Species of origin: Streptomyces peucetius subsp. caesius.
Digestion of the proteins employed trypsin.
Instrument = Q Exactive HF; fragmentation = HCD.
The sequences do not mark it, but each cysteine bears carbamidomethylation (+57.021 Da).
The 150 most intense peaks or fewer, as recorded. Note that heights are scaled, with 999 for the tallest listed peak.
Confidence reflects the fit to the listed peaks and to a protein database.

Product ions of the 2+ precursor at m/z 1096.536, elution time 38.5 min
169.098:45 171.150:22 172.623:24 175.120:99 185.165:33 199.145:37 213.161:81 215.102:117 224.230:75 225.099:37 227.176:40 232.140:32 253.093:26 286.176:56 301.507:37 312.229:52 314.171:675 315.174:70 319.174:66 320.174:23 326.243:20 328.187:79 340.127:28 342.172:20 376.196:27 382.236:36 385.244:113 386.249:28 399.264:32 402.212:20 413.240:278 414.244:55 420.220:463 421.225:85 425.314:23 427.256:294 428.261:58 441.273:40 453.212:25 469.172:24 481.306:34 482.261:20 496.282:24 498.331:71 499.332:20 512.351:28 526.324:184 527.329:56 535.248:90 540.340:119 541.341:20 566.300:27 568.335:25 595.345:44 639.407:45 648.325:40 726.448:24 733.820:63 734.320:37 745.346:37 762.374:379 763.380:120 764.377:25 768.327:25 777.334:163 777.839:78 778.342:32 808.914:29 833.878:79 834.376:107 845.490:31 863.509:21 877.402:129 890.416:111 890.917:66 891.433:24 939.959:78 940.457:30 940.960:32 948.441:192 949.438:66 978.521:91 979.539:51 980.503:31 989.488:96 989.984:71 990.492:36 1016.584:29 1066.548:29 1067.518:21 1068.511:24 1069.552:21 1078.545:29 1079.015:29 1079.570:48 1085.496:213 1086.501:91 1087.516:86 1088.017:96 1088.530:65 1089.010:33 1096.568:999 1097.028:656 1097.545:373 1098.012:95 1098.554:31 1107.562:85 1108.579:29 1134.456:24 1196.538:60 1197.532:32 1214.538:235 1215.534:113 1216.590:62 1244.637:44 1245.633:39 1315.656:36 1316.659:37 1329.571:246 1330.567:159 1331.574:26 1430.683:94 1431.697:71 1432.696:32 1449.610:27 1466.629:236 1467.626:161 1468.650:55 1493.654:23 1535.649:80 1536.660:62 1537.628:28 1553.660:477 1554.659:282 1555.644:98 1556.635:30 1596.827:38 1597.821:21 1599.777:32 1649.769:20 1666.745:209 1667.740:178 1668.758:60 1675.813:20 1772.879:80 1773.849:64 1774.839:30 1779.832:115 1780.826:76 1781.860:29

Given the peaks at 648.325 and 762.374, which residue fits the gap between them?
Here the gap is 114.049, a match for asparagine (N) with its residue mass of 114.043.

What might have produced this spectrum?
VDVVLLSHDEHADNLDTSGR (very high)

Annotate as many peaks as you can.
int. VV-CO 171.150, y1 175.120, int. VL-CO 185.165, int. VV 199.145, int. VL 213.161, b2 215.102, int. SH 225.099, int. LL 227.176, y2 232.140, int. HD 253.093, a3 286.176, int. VVL 312.229, b3 314.171, b3 13C 315.174, y3 319.174, y3 13C 320.174, int. VLL 326.243, int. SHD 340.127, a4 385.244, a4 13C 386.249, y4-H2O 402.212, b4 413.240, b4 13C 414.244, y4 420.220, y4 13C 421.225, int. VVLL 425.314, int. DVVL 427.256, int. DVVL 13C 428.261, int. LSHD 453.212, int. SHDE 469.172, a5 498.331, a5 13C 499.332, b5 526.324, b5 13C 527.329, y5 535.248, b6 639.407, y6 648.325, b7 726.448, y13++ 733.820, y13++ 13C 734.320, y7-NH3 745.346, y7 762.374, y7 13C 763.380, y7 13C2 764.377, y14-H2O++ 768.327, y14++ 777.334, y14++ 13C 777.839, y14++ 13C2 778.342, y15++ 833.878, y15++ 13C 834.376, b8-H2O 845.490, b8 863.509, y8 877.402, y16++ 890.416, y16++ 13C 890.917, y17++ 939.959, y17++ 13C 940.457, y17++ 13C2 940.960, y9 948.441, y9 13C 949.438, b9 978.521, y18++ 989.488, y18++ 13C 989.984, y18++ 13C2 990.492, a10 1079.570, y10 1085.496, y10 13C 1086.501, b10 1107.562, y11-H2O 1196.538, y11-H2O 13C 1197.532, y11 1214.538, y11 13C 1215.534, b11 1244.637, b11 13C 1245.633, b12 1315.656, b12 13C 1316.659, y12 1329.571, y12 13C 1330.567, y12 13C2 1331.574, b13 1430.683, b13 13C 1431.697, b13 13C2 1432.696, y13-NH3 1449.610, y13 1466.629, y13 13C 1467.626, y14-H2O 1535.649, y14-H2O 13C 1536.660, y14 1553.660, y14 13C 1554.659, y15 1666.745, y15 13C 1667.740, y16 1779.832, y16 13C 1780.826

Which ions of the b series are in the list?
b2, b3, b4, b5, b6, b7, b8, b9, b10, b11, b12 and b13.

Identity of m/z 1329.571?
m/z 1329.571 is labelled y12, which refers to the last 12 residues (DEHADNLDTSGR), charge 1+.